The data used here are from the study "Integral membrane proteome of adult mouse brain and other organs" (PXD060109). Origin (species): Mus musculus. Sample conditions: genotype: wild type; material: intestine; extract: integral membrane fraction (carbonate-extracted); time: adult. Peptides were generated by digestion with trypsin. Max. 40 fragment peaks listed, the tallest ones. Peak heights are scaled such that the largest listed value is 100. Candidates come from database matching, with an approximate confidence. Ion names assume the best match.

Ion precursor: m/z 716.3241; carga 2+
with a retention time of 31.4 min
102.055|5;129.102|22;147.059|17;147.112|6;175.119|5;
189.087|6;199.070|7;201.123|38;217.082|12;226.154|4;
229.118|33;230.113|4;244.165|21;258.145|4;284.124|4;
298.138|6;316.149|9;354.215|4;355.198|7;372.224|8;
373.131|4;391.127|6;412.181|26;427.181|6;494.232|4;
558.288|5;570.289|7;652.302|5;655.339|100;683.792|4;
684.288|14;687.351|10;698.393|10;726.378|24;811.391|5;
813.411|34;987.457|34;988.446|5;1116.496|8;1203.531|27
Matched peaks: {"imm(E)": 102.055, "y1-H2O": 129.102, "y1": 147.112, "ES-CO internal": 189.087, "ES-H2O internal": 199.070, "a2": 201.123, "ES internal": 217.082, "y2-H2O": 226.154, "b2": 229.118, "y2": 244.165, "PGE internal": 284.124, "b3-H2O": 298.138, "b3": 316.149, "y3-H2O": 354.215, "y3-NH3": 355.198, "y3": 372.224, "SEC[+71.0371] internal": 391.127, "PGEQ internal": 412.181, "b4-H2O": 427.181, "y9^2": 494.232, "y5": 558.288, "y6": 655.339, "y7": 726.378, "y8": 813.411, "y9": 987.457, "y10": 1116.496, "y11": 1203.531}
Sequences that fit: {"VESEC[+71.0371]SAPGEQPK": "90%"}
PTMs: propionamide on C5
Precursor mass error: -0.8 ppm
Bond coverage: 10 of 12
Residues the ladder does not order: V1-E2, G9-E10